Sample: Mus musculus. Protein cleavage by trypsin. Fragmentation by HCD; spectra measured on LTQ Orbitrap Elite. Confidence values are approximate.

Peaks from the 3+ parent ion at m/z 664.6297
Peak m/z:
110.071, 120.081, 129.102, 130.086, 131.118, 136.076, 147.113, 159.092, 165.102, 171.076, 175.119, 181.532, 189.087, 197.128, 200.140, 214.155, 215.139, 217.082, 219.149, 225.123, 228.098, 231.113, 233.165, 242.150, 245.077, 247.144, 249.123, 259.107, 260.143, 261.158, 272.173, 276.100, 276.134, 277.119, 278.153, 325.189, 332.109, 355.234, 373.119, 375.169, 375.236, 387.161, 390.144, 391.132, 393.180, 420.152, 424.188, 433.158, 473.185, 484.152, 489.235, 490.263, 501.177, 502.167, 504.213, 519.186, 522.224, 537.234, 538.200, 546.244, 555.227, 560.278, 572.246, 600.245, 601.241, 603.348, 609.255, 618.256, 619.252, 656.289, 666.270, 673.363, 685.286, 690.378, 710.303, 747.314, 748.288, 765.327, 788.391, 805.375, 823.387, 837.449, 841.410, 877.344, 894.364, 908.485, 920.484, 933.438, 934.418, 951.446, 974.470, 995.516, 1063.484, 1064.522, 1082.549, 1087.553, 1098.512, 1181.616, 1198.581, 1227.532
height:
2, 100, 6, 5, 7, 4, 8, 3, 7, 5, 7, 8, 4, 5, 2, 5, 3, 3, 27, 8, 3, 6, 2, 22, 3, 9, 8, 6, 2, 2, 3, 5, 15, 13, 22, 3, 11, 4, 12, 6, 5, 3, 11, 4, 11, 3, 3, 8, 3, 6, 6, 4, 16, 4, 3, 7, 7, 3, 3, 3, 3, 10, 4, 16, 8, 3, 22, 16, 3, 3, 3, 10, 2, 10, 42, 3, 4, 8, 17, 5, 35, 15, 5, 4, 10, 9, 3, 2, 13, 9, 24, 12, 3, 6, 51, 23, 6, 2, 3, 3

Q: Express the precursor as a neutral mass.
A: The expression (m/z − 1.00728) × 3 evaluates to 1990.867 Da.

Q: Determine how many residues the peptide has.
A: It has 16 residues.

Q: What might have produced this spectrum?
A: ENM[Oxidation]QVFEFQLTSEDMK
Conf.: 0.99

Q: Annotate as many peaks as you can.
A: 120.081 is immonium F, 129.102 is y1-H2O+, 130.086 is y1-NH3+, 147.113 is y1+, 171.076 is internal TS-H2O, 189.087 is internal TS, 197.128 is internal LT-H2O, 215.139 is internal LT, 217.082 is internal SE, 219.149 is internal VF-CO, 245.077 is internal ED, 247.144 is internal VF, 249.123 is internal FE-CO, 259.107 is internal FE-H2O, 260.143 is y2-H2O+, 276.100 is internal M[Oxidation]Q, 276.134 is internal FQ, 277.119 is internal FE, 278.153 is y2+, 332.109 is internal SED, 373.119 is b3-H2O+, 375.169 is y3-H2O+, 390.144 is internal NM[Oxidation]Q, 391.132 is b3+, 393.180 is y3+, 424.188 is internal FEF, 433.158 is internal TSED, 490.263 is internal FQLT, 501.177 is b4-H2O+, 504.213 is y4-H2O+, 519.186 is b4+, 522.224 is y4+, 600.245 is b5-H2O+, 609.255 is y5+, 618.256 is b5+, 710.303 is y6+, 747.314 is b6-H2O+, 765.327 is b6+, 805.375 is y7-H2O+, 823.387 is y7+, 877.344 is b7-NH3+, 894.364 is b7+, 933.438 is y8-H2O+, 934.418 is y8-NH3+, 951.446 is y8+, 1098.512 is y9+
Looks chimeric with: LQLWDIAGQER (2+), giving 175.119 is y1+, 242.150 is b2+, 355.234 is b3+, 560.278 is y5+, 673.363 is y6+, 788.391 is y7+, 974.470 is y8+, 1087.553 is y9+